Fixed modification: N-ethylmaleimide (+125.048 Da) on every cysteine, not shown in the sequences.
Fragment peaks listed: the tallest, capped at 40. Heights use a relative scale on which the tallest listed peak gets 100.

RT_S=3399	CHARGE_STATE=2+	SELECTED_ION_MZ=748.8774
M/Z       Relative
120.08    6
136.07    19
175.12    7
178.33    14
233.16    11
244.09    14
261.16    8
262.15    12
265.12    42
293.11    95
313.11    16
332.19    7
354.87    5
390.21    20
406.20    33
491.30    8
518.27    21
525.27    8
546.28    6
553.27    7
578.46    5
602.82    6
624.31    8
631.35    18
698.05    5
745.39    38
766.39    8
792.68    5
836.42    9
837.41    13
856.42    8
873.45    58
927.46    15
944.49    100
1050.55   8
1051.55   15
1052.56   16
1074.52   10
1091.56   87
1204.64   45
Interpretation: YELFAQNLQQSR (very high)
Formula: C66H101N19O21
Calculated mass: 1495.7419 Da
Share of listed intensity explained: 83%
Backbone bonds with an ion: 10 of 11
Observed mass: 1495.740 Da
Order taken from the database: Y1-E2
Ion assignments: imm F = 120.08, imm Y = 136.07, y1 = 175.12, internal LF-CO = 233.16, internal LF = 261.16, y2 = 262.15, a2 = 265.12, b2 = 293.11, internal LFA = 332.19, y3 = 390.21, b3 = 406.20, y4 = 518.27, a4 = 525.27, y9++ = 546.28, b4 = 553.27, y10++ = 602.82, b5 = 624.31, y5 = 631.35, y6 = 745.39, y7-NH3 = 856.42, y7 = 873.45, y8-NH3 = 927.46, y8 = 944.49, y9-NH3 = 1074.52, y9 = 1091.56, y10 = 1204.64

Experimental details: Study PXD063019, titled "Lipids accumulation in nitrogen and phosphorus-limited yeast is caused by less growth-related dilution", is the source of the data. Species listed for the study: Yarrowia lipolytica and Rhodotorula toruloides. Experimental condition: strain: IFO0880; material: cells; method: label-free data-dependent acquisition, Orbitrap Fusion Lumos. Protein digestion was performed with trypsin. Precursors were fragmented using HCD.